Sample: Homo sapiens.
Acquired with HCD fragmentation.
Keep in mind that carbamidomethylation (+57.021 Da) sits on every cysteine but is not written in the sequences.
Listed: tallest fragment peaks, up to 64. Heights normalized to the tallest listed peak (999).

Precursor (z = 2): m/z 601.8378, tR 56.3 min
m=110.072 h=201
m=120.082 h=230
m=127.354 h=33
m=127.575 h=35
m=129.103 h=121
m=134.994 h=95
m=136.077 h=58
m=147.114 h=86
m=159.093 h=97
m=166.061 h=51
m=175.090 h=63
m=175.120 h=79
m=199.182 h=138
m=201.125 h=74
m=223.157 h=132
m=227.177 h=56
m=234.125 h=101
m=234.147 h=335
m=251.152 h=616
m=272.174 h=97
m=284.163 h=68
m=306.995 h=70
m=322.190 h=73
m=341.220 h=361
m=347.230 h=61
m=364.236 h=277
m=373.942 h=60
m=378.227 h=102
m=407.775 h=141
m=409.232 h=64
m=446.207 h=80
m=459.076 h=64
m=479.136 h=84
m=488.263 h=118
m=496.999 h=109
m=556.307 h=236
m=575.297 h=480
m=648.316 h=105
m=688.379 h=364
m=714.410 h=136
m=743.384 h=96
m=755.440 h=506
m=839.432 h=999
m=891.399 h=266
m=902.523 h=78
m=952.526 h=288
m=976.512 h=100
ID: LHLPWFHPR (99%)
Mods: none
Chemical formula: C60H83N17O10
Bonds covered: 6 of 8
Measured neutral mass: 1201.661 Da
Fragment assignments:
m=110.072 h=201 <immonium H>
m=120.082 h=230 <immonium F>
m=127.354 h=33 <?>
m=127.575 h=35 <?>
m=129.103 h=121 <?>
m=134.994 h=95 <?>
m=136.077 h=58 <?>
m=147.114 h=86 <?>
m=159.093 h=97 <immonium W>
m=166.061 h=51 <?>
m=175.090 h=63 <?>
m=175.120 h=79 <y1>
m=199.182 h=138 <?>
m=201.125 h=74 <?>
m=223.157 h=132 <a2>
m=227.177 h=56 <?>
m=234.125 h=101 <?>
m=234.147 h=335 <?>
m=251.152 h=616 <b2>
m=272.174 h=97 <y2>
m=284.163 h=68 <?>
m=306.995 h=70 <?>
m=322.190 h=73 <?>
m=341.220 h=361 <?>
m=347.230 h=61 <?>
m=364.236 h=277 <b3>
m=373.942 h=60 <?>
m=378.227 h=102 <?>
m=407.775 h=141 <?>
m=409.232 h=64 <y3>
m=446.207 h=80 <?>
m=459.076 h=64 <?>
m=479.136 h=84 <?>
m=488.263 h=118 <?>
m=496.999 h=109 <?>
m=556.307 h=236 <y4>
m=575.297 h=480 <?>
m=648.316 h=105 <?>
m=688.379 h=364 <?>
m=714.410 h=136 <?>
m=743.384 h=96 <?>
m=755.440 h=506 <?>
m=839.432 h=999 <y6>
m=891.399 h=266 <?>
m=902.523 h=78 <?>
m=952.526 h=288 <y7>
m=976.512 h=100 <?>